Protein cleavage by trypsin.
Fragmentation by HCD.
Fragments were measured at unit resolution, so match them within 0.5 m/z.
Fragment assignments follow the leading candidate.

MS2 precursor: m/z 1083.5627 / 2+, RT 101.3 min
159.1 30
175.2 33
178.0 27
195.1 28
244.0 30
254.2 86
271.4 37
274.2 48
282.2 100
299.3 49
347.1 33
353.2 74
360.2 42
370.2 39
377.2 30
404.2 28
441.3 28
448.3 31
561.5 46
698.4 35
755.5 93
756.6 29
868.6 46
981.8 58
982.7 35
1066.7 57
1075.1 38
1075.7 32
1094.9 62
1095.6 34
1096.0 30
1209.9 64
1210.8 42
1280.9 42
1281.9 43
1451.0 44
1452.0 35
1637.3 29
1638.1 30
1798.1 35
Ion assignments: {"y1 +R": 175.2, "y3 +C(+57.02)I": 448.3, "y4 +L": 561.5, "y6 +GH": 755.5, "y8 +II": 981.8, "y9 +L": 1094.9, "y10 +D": 1209.9, "y11 +A": 1280.9, "y13 +GL": 1451.0, "b2 +(+57.02)-QL": 299.3, "b3 +A": 370.2, "b2-NH3": 282.2, "b3-NH3": 353.2, "a2": 271.4, "y5 or b6-H2O": 698.4, "y7 or b8-H2O": 868.6, "y6 iso1": 756.6, "y8 iso1": 982.7, "y10 iso1": 1210.8, "y13 iso1": 1452.0}
Match: (+57.02)-QLAC(+57.02)GEGLADLIIGHLC(+57.02)IR [uncertain]
Observed mass: 2165.111 Da